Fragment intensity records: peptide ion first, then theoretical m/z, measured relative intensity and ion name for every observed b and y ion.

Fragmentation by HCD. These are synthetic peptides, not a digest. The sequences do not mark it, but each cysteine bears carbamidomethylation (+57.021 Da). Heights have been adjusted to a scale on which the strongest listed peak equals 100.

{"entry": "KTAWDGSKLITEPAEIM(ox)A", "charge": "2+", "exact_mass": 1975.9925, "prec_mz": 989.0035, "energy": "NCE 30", "peak_list": [[230.150, 8, "b2"], [237.090, 100, "y2"], [301.187, 8, "b3"], [350.174, 56, "y3"], [479.217, 5, "y4"], [487.266, 12, "b4"], [494.267, 12, "b9^2+"], [550.254, 4, "y5"], [601.332, 2, "b11^2+"], [602.293, 36, "b5"], [647.307, 98, "y6"], [659.315, 3, "b6"], [665.854, 10, "b12^2+"], [714.380, 7, "b13^2+"], [746.347, 10, "b7"], [749.899, 16, "b14^2+"], [776.349, 6, "y7"], [814.420, 52, "b15^2+"], [870.962, 24, "b16^2+"], [874.432, 18, "y16^2+"], [874.442, 18, "b8"], [877.397, 4, "y8"], [944.480, 12, "b17^2+"], [987.526, 19, "b9"], [990.481, 2, "y9"], [1100.610, 33, "b10"], [1201.658, 12, "b11"], [1330.700, 35, "b12"], [1375.714, 2, "y13"], [1498.790, 2, "b14"]]}

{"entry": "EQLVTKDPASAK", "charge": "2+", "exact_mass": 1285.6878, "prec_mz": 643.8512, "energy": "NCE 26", "peak_list": [[147.113, 9, "y1"], [218.150, 7, "y2"], [258.108, 31, "b2"], [305.182, 7, "y3"], [371.193, 28, "b3"], [409.224, 1, "y8^2+"], [458.759, 4, "y9^2+"], [470.261, 10, "b4"], [473.272, 100, "y5"], [515.301, 22, "y10^2+"], [535.280, 1, "b10^2+"], [571.309, 5, "b5"], [579.330, 11, "y11^2+"], [588.299, 13, "y6"], [716.394, 14, "y7"], [814.430, 58, "b7"], [817.441, 65, "y8"], [916.510, 40, "y9"], [982.520, 3, "b9"], [1029.594, 29, "y10"], [1069.552, 2, "b10"], [1140.589, 4, "b11"]]}

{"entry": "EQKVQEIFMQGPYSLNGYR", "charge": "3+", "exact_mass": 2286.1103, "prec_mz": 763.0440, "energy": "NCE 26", "peak_list": [[175.119, 6, "y1"], [258.108, 10, "b2"], [338.182, 2, "y2"], [371.690, 1, "b6^2+"], [386.203, 3, "b3"], [395.204, 16, "y3"], [428.232, 8, "b7^2+"], [436.717, 1, "y7^2+"], [485.243, 60, "y8^2+"], [501.766, 18, "b8^2+"], [509.247, 24, "y4"], [513.754, 34, "y9^2+"], [567.287, 8, "b9^2+"], [577.783, 15, "y10^2+"], [613.330, 8, "b5"], [622.331, 20, "y5"], [631.316, 7, "b10^2+"], [643.303, 13, "y11^2+"], [659.827, 8, "b11^2+"], [709.363, 38, "y6"], [716.838, 8, "y12^2+"], [742.373, 14, "b6"], [773.380, 2, "y13^2+"], [789.885, 1, "b13^2+"], [833.401, 1, "b14^2+"], [855.457, 23, "b7"], [872.426, 16, "y7"], [901.930, 1, "y15^2+"], [969.479, 69, "y8"], [1002.525, 22, "b8"], [1015.512, 3, "y17^2+"], [1026.500, 100, "y9"], [1133.566, 11, "b9"], [1154.559, 29, "y10"], [1261.625, 8, "b10"], [1285.599, 9, "y11"], [1318.646, 8, "b11"], [1432.668, 3, "y12"]]}

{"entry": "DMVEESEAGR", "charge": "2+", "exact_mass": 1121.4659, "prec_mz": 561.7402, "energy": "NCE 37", "peak_list": [[175.119, 11, "y1"], [232.140, 6, "y2"], [247.075, 69, "b2"], [260.130, 1, "y5^2+"], [303.178, 24, "y3"], [346.143, 7, "b3"], [432.220, 8, "y4"], [475.186, 2, "b4"], [519.252, 43, "y5"], [648.295, 55, "y6"], [777.337, 100, "y7"], [876.406, 52, "y8"]]}

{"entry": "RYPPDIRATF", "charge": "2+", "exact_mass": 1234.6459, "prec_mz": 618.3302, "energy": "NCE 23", "peak_list": [[166.086, 7, "y1"], [320.172, 4, "b2"], [458.748, 3, "y8^2+"], [485.267, 4, "b8^2+"], [535.791, 17, "b9^2+"], [607.356, 100, "y5"], [629.304, 99, "b5"], [916.489, 8, "y8"], [1079.552, 8, "y9"]]}

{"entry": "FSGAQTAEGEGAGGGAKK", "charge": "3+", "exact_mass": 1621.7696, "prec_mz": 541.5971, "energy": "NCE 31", "peak_list": [[147.113, 10, "y1"], [235.108, 31, "b2"], [259.158, 4, "y6^2+"], [275.208, 4, "y2"], [292.129, 7, "b3"], [294.677, 5, "y7^2+"], [323.188, 11, "y8^2+"], [363.166, 5, "b4"], [387.709, 1, "y9^2+"], [403.266, 3, "y4"], [416.220, 8, "y10^2+"], [460.288, 6, "y5"], [480.741, 6, "y11^2+"], [491.225, 6, "b5"], [516.259, 10, "y12^2+"], [517.309, 32, "y6"], [566.783, 21, "y13^2+"], [588.346, 10, "y7"], [592.273, 6, "b6"], [630.813, 21, "y14^2+"], [645.368, 33, "y8"], [663.310, 4, "b7"], [666.331, 14, "y15^2+"], [694.842, 100, "y16^2+"], [738.358, 84, "y17^2+"], [774.410, 7, "y9"], [792.352, 2, "b8"], [831.432, 28, "y10"], [849.374, 2, "b9"], [960.474, 18, "y11"], [1031.512, 12, "y12"], [1035.438, 2, "b11"], [1132.559, 10, "y13"]]}

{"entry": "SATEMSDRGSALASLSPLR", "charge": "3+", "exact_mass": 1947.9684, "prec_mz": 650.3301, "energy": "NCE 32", "peak_list": [[159.076, 30, "b2"], [175.119, 53, "y1"], [260.124, 8, "b3"], [385.256, 24, "y3"], [472.288, 69, "y4"], [585.372, 39, "y5"], [614.362, 9, "y12^2+"], [671.875, 21, "y13^2+"], [672.404, 100, "y6"], [715.392, 49, "y14^2+"], [743.441, 78, "y7"], [780.912, 72, "y15^2+"], [845.433, 64, "y16^2+"], [895.957, 73, "y17^2+"], [935.389, 12, "b9"], [1093.458, 43, "b11"], [1206.542, 16, "b12"]]}

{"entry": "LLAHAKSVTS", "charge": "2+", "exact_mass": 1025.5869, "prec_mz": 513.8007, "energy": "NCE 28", "peak_list": [[106.050, 6, "y1"], [207.098, 49, "y2"], [227.175, 44, "b2"], [298.213, 10, "b3"], [306.166, 1, "y3"], [361.221, 1, "b7^2+"], [365.198, 42, "y7^2+"], [393.198, 1, "y4"], [400.717, 100, "y8^2+"], [410.756, 11, "b8^2+"], [435.271, 14, "b4"], [457.259, 35, "y9^2+"], [461.279, 55, "b9^2+"], [506.309, 12, "b5"], [521.293, 10, "y5"], [592.330, 28, "y6"], [634.404, 8, "b6"], [721.436, 5, "b7"], [729.389, 25, "y7"], [800.426, 39, "y8"], [820.504, 18, "b8"], [913.510, 2, "y9"], [921.552, 4, "b9"]]}

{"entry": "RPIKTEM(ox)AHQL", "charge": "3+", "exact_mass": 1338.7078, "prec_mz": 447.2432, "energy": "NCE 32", "peak_list": [[132.102, 12, "y1"], [254.161, 16, "b2"], [260.160, 10, "y2"], [298.698, 14, "b5^2+"], [363.219, 5, "b6^2+"], [367.245, 34, "b3"], [397.219, 8, "y3"], [423.195, 1, "y7^2+"], [468.257, 5, "y4"], [472.255, 5, "b8^2+"], [495.340, 33, "b4"], [540.785, 100, "b9^2+"], [543.784, 1, "y9^2+"], [592.311, 3, "y10^2+"], [604.814, 11, "b10^2+"], [615.292, 7, "y5"], [725.430, 3, "b6"], [744.334, 4, "y6"], [845.382, 3, "y7"], [872.466, 2, "b7"], [943.503, 9, "b8"]]}

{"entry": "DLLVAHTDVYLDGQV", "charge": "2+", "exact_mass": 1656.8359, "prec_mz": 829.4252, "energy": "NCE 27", "peak_list": [[229.118, 57, "b2"], [246.145, 19, "y2"], [303.166, 16, "y3"], [342.202, 24, "b3"], [564.290, 25, "b10^2+"], [649.367, 14, "b6"], [865.441, 19, "b8"], [964.510, 93, "b9"], [1127.573, 100, "b10"], [1240.657, 59, "b11"], [1355.684, 52, "b12"], [1412.706, 25, "b13"]]}

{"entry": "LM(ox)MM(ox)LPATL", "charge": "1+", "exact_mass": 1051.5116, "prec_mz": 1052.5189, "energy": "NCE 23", "peak_list": [[261.127, 1, "b2"], [392.167, 7, "b3"], [401.239, 13, "y4"], [514.324, 10, "y5"], [539.203, 24, "b4"], [652.287, 100, "b5"], [661.359, 4, "y6"], [749.339, 3, "b6"], [792.399, 12, "y7"], [820.377, 20, "b7"], [921.424, 30, "b8"], [939.435, 1, "y8"]]}

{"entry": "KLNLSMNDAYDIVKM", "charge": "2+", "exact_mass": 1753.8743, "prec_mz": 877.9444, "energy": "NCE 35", "peak_list": [[150.058, 3, "y1"], [242.186, 10, "b2"], [278.153, 100, "y2"], [356.229, 14, "b3"], [377.222, 19, "y3"], [458.731, 10, "b8^2+"], [469.313, 22, "b4"], [490.306, 7, "y4"], [494.250, 4, "b9^2+"], [556.345, 11, "b5"], [575.782, 2, "b10^2+"], [605.333, 7, "y5"], [633.295, 4, "b11^2+"], [687.386, 11, "b6"], [768.396, 4, "y6"], [801.429, 7, "b7"], [839.433, 6, "y7"], [916.456, 25, "b8"], [954.460, 2, "y8"], [987.493, 29, "b9"], [1068.503, 5, "y9"], [1150.556, 7, "b10"], [1199.543, 3, "y10"], [1265.583, 57, "b11"], [1286.576, 8, "y11"], [1378.667, 9, "b12"], [1477.736, 5, "b13"], [1513.703, 3, "y13"]]}